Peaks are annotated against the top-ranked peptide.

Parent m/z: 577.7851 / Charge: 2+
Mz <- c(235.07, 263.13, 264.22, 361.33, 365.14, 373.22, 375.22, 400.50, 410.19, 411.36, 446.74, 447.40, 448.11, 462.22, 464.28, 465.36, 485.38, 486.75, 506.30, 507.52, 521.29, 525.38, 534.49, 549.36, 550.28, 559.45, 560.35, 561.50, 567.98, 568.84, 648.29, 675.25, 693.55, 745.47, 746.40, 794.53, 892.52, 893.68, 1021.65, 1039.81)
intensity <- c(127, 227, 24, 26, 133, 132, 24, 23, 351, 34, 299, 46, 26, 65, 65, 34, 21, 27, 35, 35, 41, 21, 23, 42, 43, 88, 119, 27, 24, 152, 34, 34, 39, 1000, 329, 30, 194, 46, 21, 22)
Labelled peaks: y2 +WR (361.33), y3 +T (462.22), y5 +SV (648.29), y6 +P (745.47), y6++ (373.22), y7 +F (892.52), y7++ (446.74), b2 +DF (263.13), b3 +F (410.19), b7 (794.53), y8-H2O (1021.65), b6-H2O (675.25), a2 (235.07), prec-H2O++ (568.84), b3 13C (411.36), y6 13C (746.40), y7 13C (893.68)
Leading candidate: DFFPSVTWR (99%)
Modifications: none
Formula: C56H75N13O14
Theoretical neutral mass: 1153.5556 Da
Mass error: +0.0 ppm
Intensity explained: 76%
Bond coverage: 5 of 8
Measured neutral mass: 1153.556 Da
Residues whose order the peaks leave open: D1-F2, S5-V6, W8-R9

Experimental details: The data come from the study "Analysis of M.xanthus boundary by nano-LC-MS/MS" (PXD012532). The biological source of the sample is Myxococcus xanthus DK 1622. Colony cells at interaction zone scraped from CTT agar, sonicated in PBS, reduced/alkylated, filter desalted, trypsin in-solution digest, ZipTip C18; nano-LC C18 (Reprosil) 120 min gradient, LTQ Orbitrap Velos Pro, DDA top10 CID. The sample: strain: DK1622; material: colony cells from interaction zone; medium: CTT agar (1.5%); pairing: wild type with wild type (non-boundary); genotype: wild type. Cleaved with trypsin. Data were collected with CID fragmentation on LTQ Orbitrap Velos. The fragment scans are low resolution (about ±0.5 m/z).